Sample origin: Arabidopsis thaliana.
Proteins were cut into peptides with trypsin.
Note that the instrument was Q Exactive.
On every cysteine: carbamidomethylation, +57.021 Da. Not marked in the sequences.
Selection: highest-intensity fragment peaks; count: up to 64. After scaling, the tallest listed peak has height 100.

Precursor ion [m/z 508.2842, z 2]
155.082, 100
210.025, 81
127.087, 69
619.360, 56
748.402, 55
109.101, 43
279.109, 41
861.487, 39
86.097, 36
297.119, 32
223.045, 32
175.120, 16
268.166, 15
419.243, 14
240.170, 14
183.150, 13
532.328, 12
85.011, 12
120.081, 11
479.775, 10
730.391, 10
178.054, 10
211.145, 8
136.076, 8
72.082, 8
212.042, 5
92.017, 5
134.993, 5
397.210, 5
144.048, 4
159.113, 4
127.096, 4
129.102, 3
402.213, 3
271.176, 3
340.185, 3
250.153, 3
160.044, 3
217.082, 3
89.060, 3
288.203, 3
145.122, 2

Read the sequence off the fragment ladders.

Precursor m/z 508.2842, charge 2+, neutral mass 1014.554 Da.

y series, read from the C-terminus, starting from water plus a proton (19.018):
y1 175.120: +156.102 = R
y2 288.203: +113.083 = L/I
y3 419.243: +131.040 = M
y4 532.328: +113.085 = L/I
y5 619.360: +87.032 = S
y6 748.402: +129.042 = E
y7 861.487: +113.085 = L/I
Between the last y ion and the whole peptide (MH+): 154.07 = a gap, perhaps G + P

b series (read from the N-terminus; start 1.007, a proton):
b2 155.082: +154.075 = a gap, perhaps G + P
b3 268.166: +113.084 = L/I
b4 397.210: +129.044 = E

The steps fix [gap 154.075]LESLMLR, where a mass stands for residues that they leave open. Mass does not tell L from I, so L stands for either.

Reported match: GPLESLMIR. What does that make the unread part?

GP weighs 154.074, for the gap of 154.075.
The whole peptide comes to 1014.553 Da, against 1014.554 measured.

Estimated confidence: 0.99
Peak labels:
| m/z | ion |
|---|---|
| 86.097 | Imm-L/I |
| 127.087 | a2 |
| 155.082 | b2 |
| 175.120 | y1 |
| 183.150 | int PL-CO |
| 211.145 | int PL |
| 217.082 | int ES |
| 240.170 | a3 |
| 250.153 | b3-H2O |
| 268.166 | b3 |
| 271.176 | y2-NH3 |
| 288.203 | y2 |
| 340.185 | int PLE |
| 397.210 | b4 |
| 402.213 | y3-NH3 |
| 419.243 | y3 |
| 479.775 | y8^2+ |
| 532.328 | y4 |
| 619.360 | y5 |
| 730.391 | y6-H2O |
| 748.402 | y6 |
| 861.487 | y7 |